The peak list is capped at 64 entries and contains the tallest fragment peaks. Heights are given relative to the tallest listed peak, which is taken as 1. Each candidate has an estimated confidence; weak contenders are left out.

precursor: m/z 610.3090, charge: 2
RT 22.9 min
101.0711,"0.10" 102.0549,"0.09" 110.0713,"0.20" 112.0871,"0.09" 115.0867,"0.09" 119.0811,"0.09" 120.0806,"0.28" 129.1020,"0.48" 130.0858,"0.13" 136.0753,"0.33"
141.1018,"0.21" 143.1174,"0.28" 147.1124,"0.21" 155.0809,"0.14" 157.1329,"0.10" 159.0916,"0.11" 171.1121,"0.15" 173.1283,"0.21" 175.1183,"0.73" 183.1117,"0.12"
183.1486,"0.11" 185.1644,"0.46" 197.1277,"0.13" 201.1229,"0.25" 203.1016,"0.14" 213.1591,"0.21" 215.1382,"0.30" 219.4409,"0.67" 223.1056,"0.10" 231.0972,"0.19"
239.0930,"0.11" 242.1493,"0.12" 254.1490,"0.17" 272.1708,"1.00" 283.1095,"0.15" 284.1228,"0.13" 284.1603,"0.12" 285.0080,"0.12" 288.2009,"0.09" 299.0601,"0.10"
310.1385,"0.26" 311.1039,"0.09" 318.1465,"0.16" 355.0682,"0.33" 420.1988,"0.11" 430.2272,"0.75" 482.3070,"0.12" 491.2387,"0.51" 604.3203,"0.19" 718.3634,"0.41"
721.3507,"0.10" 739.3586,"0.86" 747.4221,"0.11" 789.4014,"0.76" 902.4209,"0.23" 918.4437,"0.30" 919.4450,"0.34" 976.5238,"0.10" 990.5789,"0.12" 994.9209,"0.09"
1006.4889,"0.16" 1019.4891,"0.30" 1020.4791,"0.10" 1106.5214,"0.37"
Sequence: ISTEANIANMR
Conf.: almost certain
Competing matches: none in contention
Chemical formula: C49H86N16O18S; Mass error: +0.6 ppm; Explained intensity: 31%; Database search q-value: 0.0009
Annotated peaks:
ion	m/z
imm. E	102.0549
imm. R-NH3	112.0871
a2	173.1283
y1	175.1183
b2-H2O	183.1117
b2	201.1229
b3-H2O	284.1603
y3	420.1988
y4	491.2387
y5	604.3203
y6	718.3634
y7	789.4014
y8	918.4437
y8+i	919.4450
y9	1019.4891
y10	1106.5214

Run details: Calculus prewashed and demineralised in EDTA or HCl; pellet extracted with GuHCl; soluble/insoluble fractions processed by 3 kDa ultrafiltration, acetone precipitation or SP3 beads; reduced, alkylated, trypsin digested, C18 zip-tip desalted; LC-MS/MS on Orbitrap Elite or Q Exactive. The sample: organism: Homo sapiens; material: ancient dental calculus; protein fraction: insoluble (GuHCl). Digestion of the proteins employed trypsin.